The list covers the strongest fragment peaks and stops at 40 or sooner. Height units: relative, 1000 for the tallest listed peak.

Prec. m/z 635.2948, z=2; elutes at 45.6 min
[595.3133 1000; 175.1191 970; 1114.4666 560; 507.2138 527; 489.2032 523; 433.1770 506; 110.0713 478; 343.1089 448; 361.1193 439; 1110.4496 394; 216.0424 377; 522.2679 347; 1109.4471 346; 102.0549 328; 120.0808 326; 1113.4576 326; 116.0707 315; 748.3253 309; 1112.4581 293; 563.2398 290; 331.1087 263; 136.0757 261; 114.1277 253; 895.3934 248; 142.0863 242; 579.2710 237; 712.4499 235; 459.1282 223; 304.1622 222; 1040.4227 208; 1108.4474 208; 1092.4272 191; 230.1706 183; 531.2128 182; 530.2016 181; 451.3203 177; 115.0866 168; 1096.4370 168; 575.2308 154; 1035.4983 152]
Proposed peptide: (+304.21)-AY(+79.97)EFAER, high
Modifications: a TMTpro tag on the N-terminus and phosphorylation on Y2
Formula: C48[13C]7H82N11[15N]2O19P
Calculated mass: 1268.5763 Da
Precursor mass error: -1.0 ppm
Matched intensity: 26%
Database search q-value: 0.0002
Measured neutral mass: 1268.575 Da
Ions assigned: 175.1191 = y1 | 304.1622 = y2 | 522.2679 = y4 | 748.3253 = b3 | 895.3934 = b4 | 102.0549 = immonium E | 120.0808 = immonium F | 136.0757 = immonium Y | 216.0424 = immonium Y(ph)

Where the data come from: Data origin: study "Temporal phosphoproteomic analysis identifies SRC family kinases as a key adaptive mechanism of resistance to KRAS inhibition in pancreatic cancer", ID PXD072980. The sample originates from Homo sapiens. The sample: material: pancreatic cancer cells. Digestion protease: trypsin. Instrument: Orbitrap Exploris 480 (fragmentation by HCD).